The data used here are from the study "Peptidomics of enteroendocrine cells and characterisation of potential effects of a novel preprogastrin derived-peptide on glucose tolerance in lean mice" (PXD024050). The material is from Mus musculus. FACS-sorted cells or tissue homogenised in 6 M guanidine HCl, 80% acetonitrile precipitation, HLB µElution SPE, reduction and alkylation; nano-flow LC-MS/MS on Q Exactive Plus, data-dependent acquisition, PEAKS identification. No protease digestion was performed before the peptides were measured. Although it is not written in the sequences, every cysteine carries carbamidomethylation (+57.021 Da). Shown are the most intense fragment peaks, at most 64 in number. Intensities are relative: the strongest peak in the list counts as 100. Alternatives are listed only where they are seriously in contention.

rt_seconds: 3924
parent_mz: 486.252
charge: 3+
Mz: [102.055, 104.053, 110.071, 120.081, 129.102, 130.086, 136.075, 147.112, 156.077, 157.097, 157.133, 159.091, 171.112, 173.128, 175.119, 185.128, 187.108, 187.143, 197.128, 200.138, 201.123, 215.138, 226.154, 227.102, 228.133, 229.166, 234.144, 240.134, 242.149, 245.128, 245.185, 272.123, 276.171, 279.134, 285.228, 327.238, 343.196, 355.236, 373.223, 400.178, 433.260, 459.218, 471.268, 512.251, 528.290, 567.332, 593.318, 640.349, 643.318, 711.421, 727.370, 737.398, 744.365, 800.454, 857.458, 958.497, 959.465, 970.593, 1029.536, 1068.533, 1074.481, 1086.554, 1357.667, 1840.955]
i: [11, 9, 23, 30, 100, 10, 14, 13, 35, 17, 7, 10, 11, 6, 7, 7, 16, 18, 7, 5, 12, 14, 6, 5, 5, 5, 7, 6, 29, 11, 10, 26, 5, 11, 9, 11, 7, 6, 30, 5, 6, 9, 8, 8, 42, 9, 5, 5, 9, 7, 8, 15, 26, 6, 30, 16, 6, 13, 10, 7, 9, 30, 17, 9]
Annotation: 110.07 = imm(H); 120.08 = imm(F); 129.10 = a2; 156.08 = y1; 157.10 = b2; 187.14 = int TI-28; 197.13 = int TI-18; 215.14 = int TI; 228.13 = int VGA; 245.13 = int PF; 272.12 = b3; 276.17 = int FK; 343.20 = int GATI; 373.22 = int PFK; 528.29 = y4; 593.32 = y11^2+; 643.32 = y5; 744.37 = y6; 958.50 = y8; 1029.54 = y9; 1086.55 = y10; 1357.67 = y13
Candidates:
#1 VGDVGATITDPFKH, 0.99
Modifications: none; Theoretical neutral mass: 1455.7358 Da; Explained intensity: 55%; Taxon: Mus musculus